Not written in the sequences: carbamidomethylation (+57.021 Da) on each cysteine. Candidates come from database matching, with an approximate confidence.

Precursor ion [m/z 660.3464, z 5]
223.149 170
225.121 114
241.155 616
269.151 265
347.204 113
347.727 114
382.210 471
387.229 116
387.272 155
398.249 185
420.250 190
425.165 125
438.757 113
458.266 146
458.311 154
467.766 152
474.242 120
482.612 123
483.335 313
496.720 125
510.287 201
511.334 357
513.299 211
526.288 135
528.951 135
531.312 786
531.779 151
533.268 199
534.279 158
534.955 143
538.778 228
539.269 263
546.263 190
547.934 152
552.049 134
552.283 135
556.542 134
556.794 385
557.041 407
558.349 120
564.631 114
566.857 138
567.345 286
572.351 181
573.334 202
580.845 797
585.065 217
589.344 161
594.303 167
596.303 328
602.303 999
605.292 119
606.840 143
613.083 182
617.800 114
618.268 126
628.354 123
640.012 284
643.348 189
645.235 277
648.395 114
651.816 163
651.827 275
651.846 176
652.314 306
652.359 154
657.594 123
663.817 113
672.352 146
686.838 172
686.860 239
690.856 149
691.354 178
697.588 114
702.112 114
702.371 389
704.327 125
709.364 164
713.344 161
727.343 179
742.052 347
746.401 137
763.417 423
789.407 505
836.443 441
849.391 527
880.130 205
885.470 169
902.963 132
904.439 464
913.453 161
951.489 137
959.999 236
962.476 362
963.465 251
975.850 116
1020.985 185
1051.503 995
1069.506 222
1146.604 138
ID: RAGLLHDIGKVPDTESDLPHALLGMQWAEK [almost certain]
Molecular formula: C146H233N41O44S
Theoretical neutral mass: 3296.6976 Da
Precursor error: -0.6 ppm
Intensity explained: 40%
Backbone bonds with an ion: 17 of 29
Observed mass: 3296.696 Da
Order taken from the database: R1-L4, G9-K10, T14-E15, S16-D17, A21-L22, G24-Q26, W27-K30
Interpreted peaks:
- 382.21: b7^2
- 398.25: b4
- 438.76: b8^2
- 458.27: b13^3
- 483.34: a5
- 511.33: b5
- 531.31: b10^2
- 533.27: y4
- 534.96: b15^3
- 580.85: b11^2
- 589.34: internal PHALLG
- 602.30: b17^3
- 640.01: b18^3
- 645.24: internal PDTESD
- 648.40: b6
- 672.35: b19^3
- 690.86: y12^2
- 691.35: y12^2 13C
- 713.34: y19^3
- 746.40: b7-NH3
- 763.42: b7
- 836.44: b16-H2O^2
- 849.39: y7
- 902.96: b17^2
- 904.44: y16-NH3^2
- 962.48: y8
- 963.47: y17^2
- 1020.99: y18^2
- 1069.51: y19^2
- 1146.60: y10

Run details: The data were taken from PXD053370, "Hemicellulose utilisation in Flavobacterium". The sample analysed here came from Flavobacterium sp. F52. Recorded for this sample: material: whole cells; medium: minimal A medium with glucose. The peptides result from digestion with trypsin. Instrument of acquisition: Orbitrap Fusion.